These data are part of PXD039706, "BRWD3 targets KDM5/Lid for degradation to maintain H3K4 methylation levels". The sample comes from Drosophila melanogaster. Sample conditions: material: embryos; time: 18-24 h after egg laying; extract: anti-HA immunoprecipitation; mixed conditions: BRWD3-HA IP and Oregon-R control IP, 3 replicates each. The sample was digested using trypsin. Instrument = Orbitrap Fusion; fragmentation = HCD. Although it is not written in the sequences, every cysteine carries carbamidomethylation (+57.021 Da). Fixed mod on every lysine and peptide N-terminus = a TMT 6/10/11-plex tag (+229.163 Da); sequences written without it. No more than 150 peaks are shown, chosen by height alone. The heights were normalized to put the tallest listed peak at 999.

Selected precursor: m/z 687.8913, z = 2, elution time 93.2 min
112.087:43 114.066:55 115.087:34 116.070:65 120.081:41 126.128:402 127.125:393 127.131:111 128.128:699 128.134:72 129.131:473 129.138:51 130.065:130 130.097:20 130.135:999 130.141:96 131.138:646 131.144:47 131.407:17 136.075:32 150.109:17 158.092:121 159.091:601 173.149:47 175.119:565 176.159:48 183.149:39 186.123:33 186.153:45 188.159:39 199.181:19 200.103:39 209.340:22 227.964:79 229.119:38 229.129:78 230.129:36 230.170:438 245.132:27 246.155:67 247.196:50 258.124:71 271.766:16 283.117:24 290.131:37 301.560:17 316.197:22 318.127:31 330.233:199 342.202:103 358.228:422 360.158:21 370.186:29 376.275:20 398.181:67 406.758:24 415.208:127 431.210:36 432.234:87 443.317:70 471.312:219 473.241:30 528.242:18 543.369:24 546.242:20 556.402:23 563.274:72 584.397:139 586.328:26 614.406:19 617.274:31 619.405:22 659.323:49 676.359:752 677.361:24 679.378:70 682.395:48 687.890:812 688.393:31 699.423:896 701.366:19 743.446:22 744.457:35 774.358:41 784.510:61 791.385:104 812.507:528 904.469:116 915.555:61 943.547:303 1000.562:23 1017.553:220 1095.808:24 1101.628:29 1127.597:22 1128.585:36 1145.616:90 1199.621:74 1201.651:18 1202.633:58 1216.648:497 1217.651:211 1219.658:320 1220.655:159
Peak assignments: y1 (175.119), y2 (246.155), y3 (432.234), y4 (563.274), y5 (676.359), y6 (791.385), y7 (904.469), y8 (1017.553), b1 (358.228), b2 (471.312), b3 (584.397), b4 (699.423), b5 (812.507), b6 (943.547), y1-NH3 (158.092), y2-NH3 (229.129), y3-NH3 (415.208), y6-NH3 (774.358), b4-NH3 (682.395), a1 (330.233), a2 (443.317), a3 (556.402), a5 (784.510), a6 (915.555), p-NH3++ (679.378), p++ (687.890), int(LD) (229.119), int(WA-CO) (230.129), int(LM) (245.132), int(WA) (258.124), int(MW-CO) (290.131), int(MW) (318.127), int(LLD) (342.202), int(DLM) (360.158), int(LMW) (431.210), int(LDLM) (473.241), immonium R-NH3 (112.087), immonium W (159.091), whole tag (230.170), reporter ion (126.128), reporter ion (127.125), reporter ion (127.131), reporter ion (128.128), reporter ion (128.134), reporter ion (129.131), reporter ion (129.138), reporter ion (130.135), reporter ion (130.141), reporter ion (131.138), reporter ion (131.144), y5 iso1 (677.361), p++ iso1 (688.393)
Assignment: QLLDLMWAR (secure)
PTMs: only the fixed ones
Precursor error: -0.9 ppm
Bonds covered: 8 of 8
Protein's organism: Drosophila melanogaster
Order taken from the database: none